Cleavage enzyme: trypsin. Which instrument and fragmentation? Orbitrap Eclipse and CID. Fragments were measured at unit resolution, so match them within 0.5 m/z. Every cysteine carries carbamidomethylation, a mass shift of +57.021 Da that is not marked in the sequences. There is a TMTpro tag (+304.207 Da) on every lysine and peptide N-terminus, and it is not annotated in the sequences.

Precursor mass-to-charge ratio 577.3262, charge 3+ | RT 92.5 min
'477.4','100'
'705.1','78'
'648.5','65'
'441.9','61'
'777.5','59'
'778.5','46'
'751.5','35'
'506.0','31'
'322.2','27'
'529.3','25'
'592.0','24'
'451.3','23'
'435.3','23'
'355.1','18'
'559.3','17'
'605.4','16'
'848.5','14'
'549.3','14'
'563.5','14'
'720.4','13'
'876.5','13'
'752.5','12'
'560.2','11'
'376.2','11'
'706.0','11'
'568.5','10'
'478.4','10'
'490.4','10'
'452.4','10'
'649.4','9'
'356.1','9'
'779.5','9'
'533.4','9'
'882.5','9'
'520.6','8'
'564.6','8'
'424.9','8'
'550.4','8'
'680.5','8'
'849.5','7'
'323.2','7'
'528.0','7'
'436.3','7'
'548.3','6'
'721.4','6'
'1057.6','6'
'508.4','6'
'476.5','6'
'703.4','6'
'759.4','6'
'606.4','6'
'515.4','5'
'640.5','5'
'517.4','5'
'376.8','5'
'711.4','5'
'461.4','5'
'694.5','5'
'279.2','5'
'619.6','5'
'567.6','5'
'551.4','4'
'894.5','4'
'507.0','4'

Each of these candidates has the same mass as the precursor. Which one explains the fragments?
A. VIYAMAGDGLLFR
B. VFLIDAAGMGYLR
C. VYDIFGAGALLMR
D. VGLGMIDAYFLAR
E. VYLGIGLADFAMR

(A)
Matched b and y ions by option: 13 for A, 6 for B, 1 for C, 3 for D and 4 for E.

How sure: secure, 99%
Interpreted peaks:
| m/z | ion |
|---|---|
| 322.2 | y2+ |
| 376.2 | a1+ or b4++ |
| 424.9 | y8++ |
| 435.3 | y3+ |
| 436.3 | y3+ 13C |
| 441.9 | b5++ |
| 477.4 | b6++ |
| 490.4 | y9++ |
| 506.0 | b7++ |
| 517.4 | b2+ |
| 548.3 | y4+ |
| 563.5 | b8++ |
| 592.0 | b9++ |
| 605.4 | y5+ |
| 606.4 | y5+ 13C |
| 648.5 | b10++ |
| 680.5 | b3+ |
| 703.4 | y6-NH3+ |
| 705.1 | b11++ |
| 720.4 | y6+ |
| 721.4 | y6+ 13C |
| 751.5 | b4+ |
| 752.5 | b4+ 13C |
| 759.4 | y7-H2O+ |
| 777.5 | y7+ |
| 848.5 | y8+ |
| 849.5 | y8+ 13C |
| 882.5 | b5+ |